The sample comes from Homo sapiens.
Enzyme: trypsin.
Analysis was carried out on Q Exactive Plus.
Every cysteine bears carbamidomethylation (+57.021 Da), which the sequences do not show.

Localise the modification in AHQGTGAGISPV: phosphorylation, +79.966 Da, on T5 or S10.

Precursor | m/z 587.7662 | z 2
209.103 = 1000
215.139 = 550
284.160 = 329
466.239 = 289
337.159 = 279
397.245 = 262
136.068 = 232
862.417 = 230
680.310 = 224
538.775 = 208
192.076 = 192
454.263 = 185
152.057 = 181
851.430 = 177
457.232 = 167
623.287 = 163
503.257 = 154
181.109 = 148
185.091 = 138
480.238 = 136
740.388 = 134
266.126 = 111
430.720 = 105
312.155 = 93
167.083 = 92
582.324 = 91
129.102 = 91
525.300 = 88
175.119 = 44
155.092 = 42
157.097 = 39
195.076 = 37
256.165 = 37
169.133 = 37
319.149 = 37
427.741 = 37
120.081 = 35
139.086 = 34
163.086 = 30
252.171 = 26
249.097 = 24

Modification site S10, peptide AHQGTGAGIS(+79.97)PV. The modification must be on S10, not on T5, to fit b(7)+ at 623.287 and b(8)+ at 680.310.

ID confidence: 99%
Ions assigned:
m/z 215.14: y(2)+
m/z 209.10: b(2)+
m/z 337.16: b(3)+
m/z 623.29: b(7)+
m/z 680.31: b(8)+
m/z 284.16: y(3)-H3PO4+
m/z 397.25: y(4)-H3PO4+
m/z 454.26: y(5)-H3PO4+
m/z 525.30: y(6)-H3PO4+
m/z 582.32: y(7)-H3PO4+
m/z 740.39: y(9)-H3PO4+
m/z 503.26: y(11)-H3PO4++
m/z 319.15: b(3)-H2O+
m/z 862.42: b(10)-H3PO4+
m/z 480.24: b(11)-H3PO4++
m/z 181.11: a(2)+
m/z 538.78: prec-H3PO4++
m/z 266.13: internal-HQ